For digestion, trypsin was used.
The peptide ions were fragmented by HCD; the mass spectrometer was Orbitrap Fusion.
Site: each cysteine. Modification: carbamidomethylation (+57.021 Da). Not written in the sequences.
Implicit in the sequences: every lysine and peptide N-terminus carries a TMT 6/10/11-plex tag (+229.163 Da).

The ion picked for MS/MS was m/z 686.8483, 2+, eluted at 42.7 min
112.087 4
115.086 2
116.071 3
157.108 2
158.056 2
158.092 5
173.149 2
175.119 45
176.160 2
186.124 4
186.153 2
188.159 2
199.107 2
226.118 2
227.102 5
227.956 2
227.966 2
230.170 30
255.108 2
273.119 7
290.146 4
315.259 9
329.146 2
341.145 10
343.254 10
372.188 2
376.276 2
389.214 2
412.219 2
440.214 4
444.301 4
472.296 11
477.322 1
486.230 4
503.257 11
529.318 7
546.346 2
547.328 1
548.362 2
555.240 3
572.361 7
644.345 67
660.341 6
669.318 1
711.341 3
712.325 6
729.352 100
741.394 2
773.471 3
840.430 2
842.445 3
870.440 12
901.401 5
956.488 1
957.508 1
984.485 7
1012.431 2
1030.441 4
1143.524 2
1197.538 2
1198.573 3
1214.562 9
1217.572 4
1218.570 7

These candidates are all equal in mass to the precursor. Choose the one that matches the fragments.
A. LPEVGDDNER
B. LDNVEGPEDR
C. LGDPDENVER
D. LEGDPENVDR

D = LEGDPENVDR.

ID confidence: firm
Assignments: 175.119 is y1; 290.146 is y2; 389.214 is y3; 503.257 is y4; 729.352 is y6; 901.401 is y8; 1030.441 is y9; 343.254 is b1; 472.296 is b2; 529.318 is b3; 644.345 is b4; 741.394 is b5; 870.440 is b6; 984.485 is b7; 1198.573 is b9; 157.108 is y1-18; 158.092 is y1-17; 273.119 is y2-17; 372.188 is y3-17; 486.230 is y4-17; 711.341 is y6-18; 712.325 is y6-17; 1012.431 is y9-18; 315.259 is a1; 444.301 is a2; 842.445 is a6; 956.488 is a7; 199.107 is PE-28 internal; 227.102 is PE internal; 329.146 is NVD internal; 341.145 is PEN internal; 440.214 is PENV internal; 555.240 is PENVD internal; 112.087 is immonium R-17; 230.170 is whole tag